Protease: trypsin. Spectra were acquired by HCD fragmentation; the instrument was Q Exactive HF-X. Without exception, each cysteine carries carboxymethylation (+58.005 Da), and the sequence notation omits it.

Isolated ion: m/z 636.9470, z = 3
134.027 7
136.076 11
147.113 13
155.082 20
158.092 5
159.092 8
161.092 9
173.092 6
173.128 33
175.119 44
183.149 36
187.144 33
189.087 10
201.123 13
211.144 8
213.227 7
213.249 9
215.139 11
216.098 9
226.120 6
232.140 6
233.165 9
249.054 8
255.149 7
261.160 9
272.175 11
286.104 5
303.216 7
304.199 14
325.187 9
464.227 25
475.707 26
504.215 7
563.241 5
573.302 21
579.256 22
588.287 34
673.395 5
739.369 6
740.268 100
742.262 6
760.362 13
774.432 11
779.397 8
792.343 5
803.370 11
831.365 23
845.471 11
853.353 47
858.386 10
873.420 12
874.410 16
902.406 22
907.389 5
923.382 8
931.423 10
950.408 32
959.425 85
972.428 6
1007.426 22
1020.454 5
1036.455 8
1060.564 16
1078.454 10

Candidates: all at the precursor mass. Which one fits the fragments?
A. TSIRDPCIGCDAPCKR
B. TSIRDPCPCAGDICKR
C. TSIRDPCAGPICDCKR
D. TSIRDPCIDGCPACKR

Answer C: TSIRDPCAGPICDCKR. Matching the b and y ions to the spectrum gives 7 for A, 7 for B, 16 for C and 7 for D.

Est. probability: 0.99
Ions assigned: 155.082 int. GP, 158.092 y(1)-17, 161.092 a(2), 173.128 int. SI-28, 175.119 y(1), 183.149 int. PI-28, 189.087 b(2), 201.123 int. SI, 211.144 int. PI, 226.120 int. AGP, 303.216 y(2), 464.227 y(3), 475.707 y(7)^2, 504.215 y(8)^2, 573.302 b(5), 579.256 y(4), 740.268 y(5), 803.370 a(7), 831.365 b(7), 853.353 y(6), 874.410 a(8), 902.406 b(8), 950.408 y(7), 959.425 b(9), 1007.426 y(8), 1078.454 y(9)